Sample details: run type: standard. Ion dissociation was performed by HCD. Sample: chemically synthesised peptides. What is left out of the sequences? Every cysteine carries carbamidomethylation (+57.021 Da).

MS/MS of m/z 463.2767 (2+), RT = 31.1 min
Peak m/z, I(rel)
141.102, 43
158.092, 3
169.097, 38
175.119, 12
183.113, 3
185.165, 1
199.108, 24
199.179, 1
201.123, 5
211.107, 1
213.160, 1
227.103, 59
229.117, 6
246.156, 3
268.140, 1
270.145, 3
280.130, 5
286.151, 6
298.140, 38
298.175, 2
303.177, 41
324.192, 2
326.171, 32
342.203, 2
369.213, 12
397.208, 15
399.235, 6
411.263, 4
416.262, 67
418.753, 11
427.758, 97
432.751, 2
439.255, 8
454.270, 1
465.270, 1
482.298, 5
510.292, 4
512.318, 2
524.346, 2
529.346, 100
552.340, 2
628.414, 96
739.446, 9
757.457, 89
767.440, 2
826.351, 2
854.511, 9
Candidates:
1) APEVILGAR [firm]
Chemical formula: C41H72N12O12; Error: -0.5 ppm; Share of listed intensity explained: 98%; Cleavages seen: 8 of 8
Assignments:
141.102: a2
158.092: y1-NH3
169.097: b2
175.119: y1
185.165: VI-CO internal
199.108: PE-CO internal
201.123: EV-CO internal
211.107: EV-H2O internal
213.160: VI internal
227.103: PE internal
229.117: EV internal
246.156: y2
270.145: a3
280.130: b3-H2O
286.151: y3-NH3
298.140: b3
303.177: y3
324.192: EVI-H2O internal
326.171: PEV internal
342.203: EVI internal
369.213: a4
397.208: b4
399.235: y4-NH3
416.262: y4
418.753: y8-H2O^2+
427.758: y8^2+
439.255: PEVI internal
454.270: prec-H2O^2+
482.298: a5
510.292: b5
512.318: y5-NH3
529.346: y5
552.340: PEVIL internal
628.414: y6
739.446: y7-H2O
757.457: y7
854.511: y8